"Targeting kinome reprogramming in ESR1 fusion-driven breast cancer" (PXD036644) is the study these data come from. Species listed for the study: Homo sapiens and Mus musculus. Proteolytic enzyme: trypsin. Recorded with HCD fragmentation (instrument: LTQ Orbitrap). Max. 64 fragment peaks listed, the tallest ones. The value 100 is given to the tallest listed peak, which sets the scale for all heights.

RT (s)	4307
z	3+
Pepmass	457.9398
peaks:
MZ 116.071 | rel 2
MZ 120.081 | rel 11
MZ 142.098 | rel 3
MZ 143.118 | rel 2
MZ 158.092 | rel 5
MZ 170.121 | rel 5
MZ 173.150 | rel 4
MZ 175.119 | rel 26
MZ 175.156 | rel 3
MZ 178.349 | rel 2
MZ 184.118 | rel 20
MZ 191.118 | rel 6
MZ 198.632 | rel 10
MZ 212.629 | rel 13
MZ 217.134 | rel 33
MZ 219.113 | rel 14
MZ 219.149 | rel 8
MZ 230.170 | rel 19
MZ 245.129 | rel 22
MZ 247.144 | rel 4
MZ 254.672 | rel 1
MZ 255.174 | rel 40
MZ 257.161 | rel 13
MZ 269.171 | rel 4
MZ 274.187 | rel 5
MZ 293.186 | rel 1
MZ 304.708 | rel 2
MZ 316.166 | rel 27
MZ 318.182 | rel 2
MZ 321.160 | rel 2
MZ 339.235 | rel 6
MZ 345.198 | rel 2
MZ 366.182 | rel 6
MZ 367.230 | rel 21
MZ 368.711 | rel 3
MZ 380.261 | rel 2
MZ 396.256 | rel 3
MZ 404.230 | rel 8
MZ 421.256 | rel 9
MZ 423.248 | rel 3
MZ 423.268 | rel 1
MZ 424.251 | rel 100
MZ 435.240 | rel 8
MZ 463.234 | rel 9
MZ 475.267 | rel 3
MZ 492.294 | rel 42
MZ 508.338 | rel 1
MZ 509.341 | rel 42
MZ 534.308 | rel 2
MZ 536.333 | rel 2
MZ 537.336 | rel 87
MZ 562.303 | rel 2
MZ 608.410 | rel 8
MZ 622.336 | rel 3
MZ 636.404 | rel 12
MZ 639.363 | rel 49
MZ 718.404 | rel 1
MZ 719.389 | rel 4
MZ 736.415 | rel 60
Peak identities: 120.081 is immonium F | 158.092 is y1-NH3 | 175.119 is y1 | 184.118 is b1 2+ | 191.118 is internal-FA-CO | 212.629 is b2 2+ | 217.134 is internal-PF-CO | 219.113 is internal-FA | 219.149 is internal-FV-CO | 230.170 is whole tag | 245.129 is internal-PF | 247.144 is internal-FV | 257.161 is y2-NH3 | 269.171 is b3 2+ | 274.187 is y2 | 316.166 is internal-PFA | 318.182 is internal-AFV | 339.235 is a1 | 366.182 is internal-FAF | 367.230 is b1 | 368.711 is y6 2+ | 396.256 is a2 | 404.230 is y3-NH3 | 421.256 is y3 | 424.251 is b2 | 463.234 is internal-PFAF | 475.267 is y4-NH3 | 492.294 is y4 | 509.341 is a3 | 537.336 is b3 | 562.303 is internal-PFAFV | 608.410 is a4 | 622.336 is y5-NH3 | 636.404 is b4 | 639.363 is y5 | 719.389 is y6-NH3 | 736.415 is y6
Shortlist:
  [TMT6plex]-HGLVPFAFVR - 99%
Modifications: a TMT 6/10/11-plex tag on the N-terminus
Elemental formula: C64[13C]4H103N16[15N]O13
Theoretical neutral mass: 1370.8026 Da
Precursor error: -3.6 ppm
Backbone bonds with an ion: 9 of 9
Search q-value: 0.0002
Observed mass: 1370.798 Da
Stretches of unproven order: none